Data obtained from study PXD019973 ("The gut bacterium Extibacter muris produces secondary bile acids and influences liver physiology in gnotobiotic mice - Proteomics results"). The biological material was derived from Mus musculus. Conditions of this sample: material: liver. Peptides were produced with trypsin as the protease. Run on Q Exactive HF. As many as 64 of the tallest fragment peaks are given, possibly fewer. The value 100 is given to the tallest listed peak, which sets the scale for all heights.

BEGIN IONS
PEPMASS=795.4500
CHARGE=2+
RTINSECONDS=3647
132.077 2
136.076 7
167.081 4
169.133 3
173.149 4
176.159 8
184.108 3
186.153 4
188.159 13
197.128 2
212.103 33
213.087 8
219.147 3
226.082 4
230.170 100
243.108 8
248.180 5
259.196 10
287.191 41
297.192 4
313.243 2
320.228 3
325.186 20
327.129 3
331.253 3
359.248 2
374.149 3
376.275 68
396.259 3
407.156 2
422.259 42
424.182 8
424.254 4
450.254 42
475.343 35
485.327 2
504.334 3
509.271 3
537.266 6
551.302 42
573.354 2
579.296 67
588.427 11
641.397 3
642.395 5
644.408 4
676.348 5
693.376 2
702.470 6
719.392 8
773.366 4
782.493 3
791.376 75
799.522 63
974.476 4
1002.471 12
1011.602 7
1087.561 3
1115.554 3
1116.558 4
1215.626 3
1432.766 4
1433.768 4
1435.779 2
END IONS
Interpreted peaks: 136.076 = immonium Y; 184.108 = internal PN-CO; 212.103 = internal PN; 213.087 = internal PD; 230.170 = intact tag; 259.196 = a1; 287.191 = b1; 325.186 = internal PNI; 327.129 = internal DPN; 359.248 = y1-NH3; 376.275 = y1; 422.259 = a2; 424.182 = internal PDPN; 424.254 = internal PNIV; 450.254 = b2; 475.343 = y2; 537.266 = internal PDPNI; 551.302 = a3; 579.296 = b3; 588.427 = y3; 676.348 = b4; 702.470 = y4; 773.366 = b5-H2O; 782.493 = y5-NH3; 791.376 = b5; 799.522 = y5; 974.476 = a7; 1002.471 = b7; 1011.602 = y7; 1087.561 = a8; 1115.554 = b8
Best candidate: [TMT6plex]-GYEPDPNIVK[TMT6plex], very strong, 99%
Molecular formula: C67[13C]8H118N14[15N]2O21
Monoisotopic mass: 1588.8867 Da
Mass error: -0.8 ppm
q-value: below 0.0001
Organism: Mus musculus
Precursor neutral mass: 1588.885 Da
Order not shown by the fragments: none